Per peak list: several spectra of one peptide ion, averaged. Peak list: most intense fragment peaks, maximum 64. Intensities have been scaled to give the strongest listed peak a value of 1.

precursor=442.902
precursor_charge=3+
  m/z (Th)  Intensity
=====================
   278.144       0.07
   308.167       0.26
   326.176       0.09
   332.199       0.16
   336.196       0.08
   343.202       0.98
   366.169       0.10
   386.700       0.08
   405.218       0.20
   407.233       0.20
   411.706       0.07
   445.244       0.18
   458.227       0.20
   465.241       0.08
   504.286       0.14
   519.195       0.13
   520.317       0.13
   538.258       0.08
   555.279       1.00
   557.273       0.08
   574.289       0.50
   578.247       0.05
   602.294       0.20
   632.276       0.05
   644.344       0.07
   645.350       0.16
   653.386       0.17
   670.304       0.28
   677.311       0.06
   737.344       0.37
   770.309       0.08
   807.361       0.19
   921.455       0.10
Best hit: AVHVLHDPDPAR
How sure: 0.99
Monoisotopic mass: 1325.6840 Da; Bond coverage: 7 of 11
Ion assignments:
343.202 → y(3)
458.227 → y(4)
555.279 → y(5)
278.144 → y(5) 2+
670.304 → y(6)
807.361 → y(7)
308.167 → b(3)
407.233 → b(4)
520.317 → b(5)
386.700 → b(7) 2+
326.176 → y(3)-NH3
538.258 → y(5)-NH3
336.196 → int(VHV)
366.169 → int(LHD)
465.241 → int(VLHD)

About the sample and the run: The sample was obtained from Zea mays. Acquired with CID fragmentation.